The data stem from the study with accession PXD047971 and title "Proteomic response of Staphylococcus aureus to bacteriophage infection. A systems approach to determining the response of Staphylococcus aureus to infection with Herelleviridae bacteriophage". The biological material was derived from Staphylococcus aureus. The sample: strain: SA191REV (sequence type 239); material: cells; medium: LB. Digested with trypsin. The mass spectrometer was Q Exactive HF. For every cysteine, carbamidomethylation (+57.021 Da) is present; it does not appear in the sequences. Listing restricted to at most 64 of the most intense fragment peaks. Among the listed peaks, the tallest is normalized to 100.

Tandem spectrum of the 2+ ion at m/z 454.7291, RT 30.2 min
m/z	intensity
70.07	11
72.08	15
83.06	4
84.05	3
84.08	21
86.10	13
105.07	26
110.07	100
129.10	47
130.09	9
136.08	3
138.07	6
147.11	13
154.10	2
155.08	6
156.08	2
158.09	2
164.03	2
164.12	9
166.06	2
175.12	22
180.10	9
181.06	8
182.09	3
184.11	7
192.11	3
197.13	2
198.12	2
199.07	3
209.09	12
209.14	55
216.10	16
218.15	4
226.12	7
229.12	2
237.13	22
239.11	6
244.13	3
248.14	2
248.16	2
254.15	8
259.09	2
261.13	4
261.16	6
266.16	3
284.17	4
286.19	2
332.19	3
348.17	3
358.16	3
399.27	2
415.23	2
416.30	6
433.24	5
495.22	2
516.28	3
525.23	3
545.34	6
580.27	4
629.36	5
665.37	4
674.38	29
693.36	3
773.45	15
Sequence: SQLM[+15.9949]TANK
Conf.: 0.90
Mods: oxidation on M4
Elemental formula: C36H65N11O14S
Precursor mass error: +0.4 ppm
Bond coverage: 6 of 7
Species: Staphylococcus aureus
Order not fixed by the main ion series: S1-Q2
Assignments:
84.05 immonium Q-NH3
84.08 immonium K-NH3
86.10 immonium L/I
129.10 y1-H2O
130.09 y1-NH3
147.11 y1
199.07 b2-NH3
216.10 b2
244.13 y2-NH3
261.16 y2
332.19 y3
415.23 y4-H2O
433.24 y4
516.28 y5-CH4SO
580.27 y5
629.36 y6-CH4SO
693.36 y6